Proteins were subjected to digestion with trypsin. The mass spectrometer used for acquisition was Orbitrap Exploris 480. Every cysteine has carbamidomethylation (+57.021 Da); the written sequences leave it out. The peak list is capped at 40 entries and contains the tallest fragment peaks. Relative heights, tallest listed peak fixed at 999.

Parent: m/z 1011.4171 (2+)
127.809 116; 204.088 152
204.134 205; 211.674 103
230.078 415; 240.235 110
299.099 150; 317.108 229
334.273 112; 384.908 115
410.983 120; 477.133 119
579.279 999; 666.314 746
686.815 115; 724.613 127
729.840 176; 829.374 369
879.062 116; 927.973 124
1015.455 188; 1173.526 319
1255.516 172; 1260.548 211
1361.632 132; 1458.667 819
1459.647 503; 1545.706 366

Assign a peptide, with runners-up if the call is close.
NDSCSPTSGTWYSPYDGK
Conf.: secure, 99%
Alternative assignments: -

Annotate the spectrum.
y5	579.279
y13	1458.667
y6	666.314
b2	230.078
y7	829.374
y14	1545.706
y10	1173.526
b3	317.108
y11	1260.548
y2	204.134
y8	1015.455
y13++	729.840
b3-H2O	299.099
b4	477.133

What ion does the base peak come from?
That's y5 at m/z 579.279, in other words the last 5 residues (PYDGK), charge 1+.